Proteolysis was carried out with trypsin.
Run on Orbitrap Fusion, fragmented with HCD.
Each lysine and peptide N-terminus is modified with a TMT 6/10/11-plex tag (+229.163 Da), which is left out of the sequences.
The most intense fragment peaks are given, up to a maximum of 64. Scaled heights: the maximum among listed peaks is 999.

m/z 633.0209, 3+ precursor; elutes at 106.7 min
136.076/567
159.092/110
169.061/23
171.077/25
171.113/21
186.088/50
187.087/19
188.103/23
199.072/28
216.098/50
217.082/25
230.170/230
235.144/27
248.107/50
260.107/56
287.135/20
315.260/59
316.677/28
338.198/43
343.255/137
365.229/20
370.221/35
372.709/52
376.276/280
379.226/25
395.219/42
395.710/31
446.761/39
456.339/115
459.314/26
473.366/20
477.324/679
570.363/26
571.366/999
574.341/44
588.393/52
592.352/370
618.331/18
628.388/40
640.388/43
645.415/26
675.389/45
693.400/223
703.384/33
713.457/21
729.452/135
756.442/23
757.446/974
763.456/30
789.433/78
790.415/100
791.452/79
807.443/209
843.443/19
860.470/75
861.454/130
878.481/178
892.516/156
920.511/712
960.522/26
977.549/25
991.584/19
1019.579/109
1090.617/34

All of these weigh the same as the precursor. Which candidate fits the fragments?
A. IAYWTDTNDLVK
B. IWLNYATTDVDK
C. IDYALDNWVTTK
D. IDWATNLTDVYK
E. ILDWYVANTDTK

The answer is E.

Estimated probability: 0.99
Explained peaks:
- 136.076: imm Y
- 159.092: imm W
- 171.113: int(VA)
- 186.088: int(AN)
- 188.103: int(NT-CO)
- 199.072: int(TD-H2O)
- 216.098: int(NT)
- 217.082: int(TD)
- 230.170: whole tag
- 287.135: int(ANT)
- 315.260: a1+
- 338.198: y4-H2O++
- 343.255: b1+
- 376.276: y1+
- 395.219: y5-H2O++
- 395.710: y5-NH3++
- 456.339: b2+
- 459.314: y2-H2O+
- 477.324: y2+
- 571.366: b3+
- 574.341: y3-H2O+
- 592.352: y3+
- 675.389: y4-H2O+
- 693.400: y4+
- 729.452: a4+
- 757.446: b4+
- 789.433: y5-H2O+
- 790.415: y5-NH3+
- 807.443: y5+
- 860.470: y6-H2O+
- 861.454: y6-NH3+
- 878.481: y6+
- 892.516: a5+
- 920.511: b5+
- 960.522: y7-NH3+
- 977.549: y7+
- 991.584: a6+
- 1019.579: b6+
- 1090.617: b7+